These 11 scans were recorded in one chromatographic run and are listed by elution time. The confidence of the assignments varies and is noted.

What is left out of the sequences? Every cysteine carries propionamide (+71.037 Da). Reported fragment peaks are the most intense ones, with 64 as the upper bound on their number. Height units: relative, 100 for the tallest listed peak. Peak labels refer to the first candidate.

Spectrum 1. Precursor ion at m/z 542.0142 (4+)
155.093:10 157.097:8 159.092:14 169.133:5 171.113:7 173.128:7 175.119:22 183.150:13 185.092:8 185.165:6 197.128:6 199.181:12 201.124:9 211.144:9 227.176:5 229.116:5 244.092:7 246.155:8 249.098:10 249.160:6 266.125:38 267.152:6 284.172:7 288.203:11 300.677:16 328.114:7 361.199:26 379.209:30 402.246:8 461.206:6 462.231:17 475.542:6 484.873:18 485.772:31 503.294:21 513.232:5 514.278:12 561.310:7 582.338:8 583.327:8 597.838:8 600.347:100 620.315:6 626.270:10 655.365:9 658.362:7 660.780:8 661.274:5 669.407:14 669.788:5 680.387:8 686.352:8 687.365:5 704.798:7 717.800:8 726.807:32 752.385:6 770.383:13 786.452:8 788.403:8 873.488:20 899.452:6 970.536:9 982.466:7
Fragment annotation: [(173.128, "internal TV-CO"), (175.119, "y1"), (183.150, "internal IP-CO"), (201.124, "internal TV"), (211.144, "internal IP"), (229.116, "internal ID"), (249.098, "b2-NH3"), (266.125, "b2"), (288.203, "y2"), (300.677, "y5++"), (361.199, "b3-H2O"), (379.209, "b3"), (402.246, "y3"), (503.294, "y4"), (582.338, "y5-H2O"), (600.347, "y5"), (626.270, "b10++"), (660.780, "b11-H2O++"), (661.274, "b11-NH3++"), (669.788, "b11++"), (717.800, "b12-H2O++"), (726.807, "b12++"), (770.383, "b6")]
Best hit: HQLYIDETVNSNIPTNLR and a potassium ion in place of a proton (+37.956 Da), position not fixed by the fragments
Confidence: highly likely, 90%
Protein's organism: Homo sapiens
Observed mass: 2164.028 Da

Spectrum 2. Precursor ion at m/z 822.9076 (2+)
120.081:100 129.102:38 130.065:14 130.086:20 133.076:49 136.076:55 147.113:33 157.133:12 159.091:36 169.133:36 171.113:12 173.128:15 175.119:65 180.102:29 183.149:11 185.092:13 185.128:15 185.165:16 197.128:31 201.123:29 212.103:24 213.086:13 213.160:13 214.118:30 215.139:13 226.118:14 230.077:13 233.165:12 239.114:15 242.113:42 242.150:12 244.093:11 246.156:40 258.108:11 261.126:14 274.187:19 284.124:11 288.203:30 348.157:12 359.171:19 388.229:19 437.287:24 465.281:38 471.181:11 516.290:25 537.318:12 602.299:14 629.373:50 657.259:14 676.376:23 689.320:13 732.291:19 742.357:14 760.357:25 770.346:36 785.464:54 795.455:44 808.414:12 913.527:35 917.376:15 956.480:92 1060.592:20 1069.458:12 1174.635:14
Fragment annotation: [(120.081, "immonium F"), (175.119, "y1"), (214.118, "a3"), (242.113, "b3"), (274.187, "y2"), (388.229, "y3"), (471.181, "b5"), (516.290, "y4"), (629.373, "y5"), (732.291, "b7"), (785.464, "y7"), (913.527, "y8"), (917.376, "b9"), (1060.592, "y9"), (1174.635, "y10")]
Best hit: (+27.99)-GGVNDNFQGVLQNVR
Confidence: highly likely, 85%
Theoretical neutral mass: 1643.8016 Da
Protein's organism: Homo sapiens
Observed mass: 1643.801 Da

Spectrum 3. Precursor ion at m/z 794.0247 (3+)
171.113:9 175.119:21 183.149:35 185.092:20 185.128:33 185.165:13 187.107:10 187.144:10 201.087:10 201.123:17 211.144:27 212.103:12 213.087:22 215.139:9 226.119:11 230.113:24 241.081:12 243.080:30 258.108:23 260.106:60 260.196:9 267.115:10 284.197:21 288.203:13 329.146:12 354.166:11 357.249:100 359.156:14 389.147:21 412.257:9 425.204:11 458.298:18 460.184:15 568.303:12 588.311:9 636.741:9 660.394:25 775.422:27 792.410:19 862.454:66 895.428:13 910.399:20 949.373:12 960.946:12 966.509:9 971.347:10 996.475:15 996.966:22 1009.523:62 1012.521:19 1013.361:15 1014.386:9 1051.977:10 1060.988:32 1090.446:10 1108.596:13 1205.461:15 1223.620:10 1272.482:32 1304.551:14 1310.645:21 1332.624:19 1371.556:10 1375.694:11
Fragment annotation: [(183.149, "internal PI-CO"), (187.107, "internal VS"), (201.087, "internal EA"), (211.144, "internal PI"), (212.103, "internal TQ-H2O"), (230.113, "internal TQ"), (243.080, "b2-NH3"), (258.108, "internal QE"), (260.106, "b2"), (260.196, "y2"), (329.146, "internal QEA"), (357.249, "y3"), (359.156, "internal TQE"), (389.147, "b3"), (458.298, "y4"), (460.184, "b4"), (660.394, "y6"), (775.422, "y7"), (862.454, "y8"), (895.428, "y16++"), (949.373, "b8"), (960.946, "y17++"), (996.475, "y18++"), (1009.523, "y9"), (1051.977, "y19-H2O++"), (1060.988, "y19++"), (1108.596, "y10"), (1272.482, "b11"), (1332.624, "y12"), (1371.556, "b12")]
Best hit: MQEAMTQEVSDVFSDTTTPIK, carrying a sodium ion in place of a proton (+21.982 Da) at an undetermined site
Confidence: highly likely, 90%
Protein's organism: Homo sapiens
Observed mass: 2379.052 Da

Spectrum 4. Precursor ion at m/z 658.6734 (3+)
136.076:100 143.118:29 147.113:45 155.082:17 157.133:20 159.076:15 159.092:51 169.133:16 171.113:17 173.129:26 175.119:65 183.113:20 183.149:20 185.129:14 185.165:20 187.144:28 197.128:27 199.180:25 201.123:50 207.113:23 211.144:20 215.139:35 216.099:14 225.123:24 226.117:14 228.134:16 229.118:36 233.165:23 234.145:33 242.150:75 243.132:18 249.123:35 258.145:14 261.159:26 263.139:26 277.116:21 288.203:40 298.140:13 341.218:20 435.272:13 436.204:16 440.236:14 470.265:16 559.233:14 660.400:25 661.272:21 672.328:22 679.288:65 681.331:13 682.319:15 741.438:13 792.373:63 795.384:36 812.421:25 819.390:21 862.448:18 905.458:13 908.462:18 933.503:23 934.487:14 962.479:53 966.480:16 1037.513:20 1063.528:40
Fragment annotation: [(147.113, "y1"), (225.123, "b2-NH3"), (234.145, "y2"), (242.150, "b2"), (258.145, "internal VTG"), (341.218, "b3"), (436.204, "y4"), (470.265, "b4"), (661.272, "y6-H2O"), (679.288, "y6"), (792.373, "y7"), (795.384, "b7-NH3"), (812.421, "b7"), (905.458, "y8"), (962.479, "y9"), (1063.528, "y10")]
Best hit: LQVELDNVTGLLS(+27.99)QSDSK
Confidence: highly likely, 85%
Theoretical neutral mass: 1972.9953 Da
Protein's organism: Homo sapiens
Observed mass: 1972.998 Da

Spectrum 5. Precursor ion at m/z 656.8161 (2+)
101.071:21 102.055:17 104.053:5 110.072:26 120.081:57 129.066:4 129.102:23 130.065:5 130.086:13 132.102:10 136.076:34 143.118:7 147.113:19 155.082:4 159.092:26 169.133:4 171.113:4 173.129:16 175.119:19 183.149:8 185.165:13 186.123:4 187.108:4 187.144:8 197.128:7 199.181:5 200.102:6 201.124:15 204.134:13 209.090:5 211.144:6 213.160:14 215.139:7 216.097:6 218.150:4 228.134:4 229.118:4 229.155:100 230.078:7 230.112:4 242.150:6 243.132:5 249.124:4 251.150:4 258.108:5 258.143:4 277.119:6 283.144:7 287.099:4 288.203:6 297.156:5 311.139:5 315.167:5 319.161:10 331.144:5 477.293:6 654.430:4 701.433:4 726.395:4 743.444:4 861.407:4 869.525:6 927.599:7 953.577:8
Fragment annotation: [(101.071, "immonium Q"), (102.055, "immonium E"), (104.053, "immonium M"), (120.081, "immonium F"), (132.102, "y1"), (136.076, "immonium Y"), (187.108, "b2"), (211.144, "y2-H2O"), (229.155, "y2"), (297.156, "b3-H2O"), (315.167, "b3"), (331.144, "internal QMA")]
Best hit: VSQMAQYFEPL
Confidence: about even, 45%
Observed mass: 1311.618 Da

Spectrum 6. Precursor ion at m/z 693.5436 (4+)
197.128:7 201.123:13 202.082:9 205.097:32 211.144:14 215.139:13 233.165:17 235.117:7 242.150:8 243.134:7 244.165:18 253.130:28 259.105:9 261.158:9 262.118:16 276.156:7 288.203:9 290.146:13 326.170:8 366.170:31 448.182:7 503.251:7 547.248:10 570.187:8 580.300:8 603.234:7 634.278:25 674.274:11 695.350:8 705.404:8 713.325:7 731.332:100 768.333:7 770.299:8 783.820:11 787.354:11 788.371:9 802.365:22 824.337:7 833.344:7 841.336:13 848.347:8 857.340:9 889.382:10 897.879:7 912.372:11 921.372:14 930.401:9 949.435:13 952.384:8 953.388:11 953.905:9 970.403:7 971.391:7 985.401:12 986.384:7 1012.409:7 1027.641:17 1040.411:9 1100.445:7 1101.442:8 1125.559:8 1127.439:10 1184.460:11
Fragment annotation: [(205.097, "b2"), (290.146, "y2"), (366.170, "y6++"), (448.182, "b4"), (547.248, "y4"), (634.278, "y5"), (713.325, "y6-H2O"), (731.332, "y6"), (802.365, "y7"), (930.401, "b8")]
Best hit: FGQDFSTFLEAGVEM(+15.99)AGQAPSQEDR + a calcium ion in place of two protons (+37.947 Da) (site open)
Confidence: about even, 40%
Observed mass: 2770.145 Da

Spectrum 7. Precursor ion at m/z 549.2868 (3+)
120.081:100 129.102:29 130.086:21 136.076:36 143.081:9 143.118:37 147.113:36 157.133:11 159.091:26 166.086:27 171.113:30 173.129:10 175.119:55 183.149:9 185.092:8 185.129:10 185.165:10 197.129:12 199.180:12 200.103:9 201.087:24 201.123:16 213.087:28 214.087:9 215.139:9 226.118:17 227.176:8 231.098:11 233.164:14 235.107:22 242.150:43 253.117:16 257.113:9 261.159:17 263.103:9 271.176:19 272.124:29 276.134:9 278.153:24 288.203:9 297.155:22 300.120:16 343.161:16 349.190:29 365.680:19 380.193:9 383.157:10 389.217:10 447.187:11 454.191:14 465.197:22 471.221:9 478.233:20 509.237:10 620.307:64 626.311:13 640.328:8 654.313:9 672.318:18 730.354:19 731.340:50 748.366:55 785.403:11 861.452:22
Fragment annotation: [(129.102, "y1-H2O"), (130.086, "y1-NH3"), (143.118, "a2"), (147.113, "y1"), (171.113, "b2"), (272.124, "internal GS(+27.99)V"), (278.153, "y2"), (343.161, "b4"), (349.190, "y3"), (365.680, "y7-H2O++"), (478.233, "y4"), (620.307, "y6"), (654.313, "b7-H2O"), (672.318, "b7"), (730.354, "y7-H2O"), (731.340, "y7-NH3"), (748.366, "y7"), (785.403, "b8"), (861.452, "y8")]
Best hit: VAGS(+27.99)VTELIQAAEAMK
Confidence: about even, 55%
Alternatives: VAGSVT(+27.99)ELIQAAEAMK [less likely, 25%]; (+27.99)-VAGSVTELIQAAEAMK [less likely, 5%]
The peaks do not settle the modification site.
Protein's organism: Homo sapiens
Observed mass: 1644.839 Da

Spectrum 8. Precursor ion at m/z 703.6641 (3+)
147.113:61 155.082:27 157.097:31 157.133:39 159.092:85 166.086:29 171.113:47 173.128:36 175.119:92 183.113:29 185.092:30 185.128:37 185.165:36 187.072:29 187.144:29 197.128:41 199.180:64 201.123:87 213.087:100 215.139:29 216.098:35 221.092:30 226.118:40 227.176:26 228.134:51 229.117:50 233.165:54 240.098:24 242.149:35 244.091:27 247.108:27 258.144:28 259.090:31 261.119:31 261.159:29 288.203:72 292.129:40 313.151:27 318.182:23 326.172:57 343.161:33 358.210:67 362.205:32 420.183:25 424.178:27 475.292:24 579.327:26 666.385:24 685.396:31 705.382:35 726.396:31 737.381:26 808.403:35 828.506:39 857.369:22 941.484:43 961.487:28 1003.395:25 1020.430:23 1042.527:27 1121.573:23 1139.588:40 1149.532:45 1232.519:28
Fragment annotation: [(187.072, "y2-NH3"), (228.134, "b3"), (244.091, "y3-NH3"), (261.119, "y3"), (343.161, "b4"), (424.178, "y4"), (857.369, "b9"), (1003.395, "b10-NH3"), (1020.430, "b10"), (1232.519, "b12")]
Best hit: GAVDIDDNGYPDLIVGAYGAN
Confidence: highly likely, 90%
Theoretical neutral mass: 2107.9698 Da
Protein's organism: Homo sapiens
Observed mass: 2107.970 Da

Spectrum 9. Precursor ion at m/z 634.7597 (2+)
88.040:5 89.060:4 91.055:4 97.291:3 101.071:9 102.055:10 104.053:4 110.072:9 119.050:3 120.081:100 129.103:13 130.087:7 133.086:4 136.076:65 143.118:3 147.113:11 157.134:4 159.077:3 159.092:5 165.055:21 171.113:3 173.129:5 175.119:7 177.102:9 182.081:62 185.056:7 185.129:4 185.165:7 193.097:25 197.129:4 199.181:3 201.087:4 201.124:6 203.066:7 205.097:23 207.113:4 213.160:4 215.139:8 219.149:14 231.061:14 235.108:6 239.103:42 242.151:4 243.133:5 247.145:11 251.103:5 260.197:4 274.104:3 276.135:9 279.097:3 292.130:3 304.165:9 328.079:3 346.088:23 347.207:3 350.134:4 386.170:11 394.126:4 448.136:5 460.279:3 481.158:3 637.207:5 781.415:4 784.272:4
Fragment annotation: [(88.040, "a1"), (120.081, "immonium F"), (136.076, "immonium Y"), (177.102, "internal GF-CO"), (182.081, "y1"), (203.066, "a2"), (205.097, "internal GF"), (207.113, "internal YA-CO"), (219.149, "internal FV-CO"), (231.061, "b2"), (235.108, "internal YA"), (239.103, "y2"), (247.145, "internal FV"), (251.103, "internal DY-CO"), (276.135, "internal AGF"), (279.097, "internal DY"), (292.130, "internal YAG"), (304.165, "internal GFV"), (328.079, "b3-H2O"), (346.088, "b3"), (350.134, "internal DYA"), (386.170, "y3"), (394.126, "internal DDY"), (637.207, "b6"), (784.272, "b7")]
Best hit: DDDYAGFVFGY
Confidence: almost certain, 99%
Theoretical neutral mass: 1267.5033 Da
Observed mass: 1267.505 Da

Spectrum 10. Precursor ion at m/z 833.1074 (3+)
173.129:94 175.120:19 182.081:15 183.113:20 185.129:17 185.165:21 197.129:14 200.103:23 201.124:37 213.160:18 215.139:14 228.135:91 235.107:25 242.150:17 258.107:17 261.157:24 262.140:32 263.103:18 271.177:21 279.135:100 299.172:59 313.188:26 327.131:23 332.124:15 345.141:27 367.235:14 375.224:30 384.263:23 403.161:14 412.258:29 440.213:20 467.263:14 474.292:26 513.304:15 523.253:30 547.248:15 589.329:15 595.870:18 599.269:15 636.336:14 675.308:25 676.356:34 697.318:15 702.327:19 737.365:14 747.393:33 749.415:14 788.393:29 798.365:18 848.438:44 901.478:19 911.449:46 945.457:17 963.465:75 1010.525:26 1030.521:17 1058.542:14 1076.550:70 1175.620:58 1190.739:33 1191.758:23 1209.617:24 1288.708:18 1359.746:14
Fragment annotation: [(185.129, "internal AL"), (185.165, "internal IV-CO"), (197.129, "internal LT-H2O"), (200.103, "internal QA"), (213.160, "internal IV"), (215.139, "internal LT"), (228.135, "b3"), (242.150, "internal VAA"), (262.140, "y2"), (271.177, "a4"), (299.172, "b4"), (313.188, "internal QAI"), (375.224, "y3"), (384.263, "a5"), (412.258, "b5"), (467.263, "internal PAVQA"), (474.292, "y4"), (513.304, "b6"), (589.329, "y5"), (636.336, "y12-NH3++"), (676.356, "y6"), (747.393, "y7"), (848.438, "y8"), (911.449, "b10"), (945.457, "y9-H2O"), (963.465, "y9"), (1010.525, "b11"), (1058.542, "y10-H2O"), (1076.550, "y10"), (1175.620, "y11"), (1209.617, "b13"), (1288.708, "y12"), (1359.746, "y13")]
Best hit: GVAALTS(+27.99)DPAVQAIVLDTASDVLDK
Confidence: more likely than not, 80%
Alternatives: GVAALT(+27.99)SDPAVQAIVLDTASDVLDK [less likely, 5%]
The peaks do not settle the modification site.
Protein's organism: Homo sapiens
Observed mass: 2496.300 Da

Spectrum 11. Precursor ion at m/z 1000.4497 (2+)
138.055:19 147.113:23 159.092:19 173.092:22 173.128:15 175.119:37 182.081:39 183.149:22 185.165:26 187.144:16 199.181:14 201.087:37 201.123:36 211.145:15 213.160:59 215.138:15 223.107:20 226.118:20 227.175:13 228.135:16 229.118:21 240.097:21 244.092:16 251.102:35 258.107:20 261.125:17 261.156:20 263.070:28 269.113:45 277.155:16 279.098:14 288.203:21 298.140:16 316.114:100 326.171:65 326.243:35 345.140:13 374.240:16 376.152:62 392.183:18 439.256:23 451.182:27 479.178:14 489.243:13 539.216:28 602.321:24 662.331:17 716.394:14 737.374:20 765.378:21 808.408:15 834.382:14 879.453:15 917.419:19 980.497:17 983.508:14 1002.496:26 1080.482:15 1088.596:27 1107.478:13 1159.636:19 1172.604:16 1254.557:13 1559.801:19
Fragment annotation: [(173.092, "a2"), (182.081, "y1"), (201.087, "b2"), (251.102, "y2-H2O"), (269.113, "y2"), (316.114, "b3"), (326.171, "internal PID"), (376.152, "internal DYP"), (392.183, "internal DLY"), (439.256, "internal PIDL"), (451.182, "a4"), (479.178, "b4"), (539.216, "internal YLM(+15.99)D"), (602.321, "internal PIDLY"), (765.378, "internal PIDLYY"), (917.419, "b8"), (1080.482, "b9")]
Best hit: AEDYPIDLYYLM(+15.99)DLSY
Confidence: highly likely, 85%
Theoretical neutral mass: 1998.8809 Da
Protein's organism: Homo sapiens
Observed mass: 1998.885 Da

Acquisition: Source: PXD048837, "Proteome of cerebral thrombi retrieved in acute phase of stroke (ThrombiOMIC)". Material from Homo sapiens was analysed. Protease: trypsin. These are HCD spectra acquired on Q Exactive.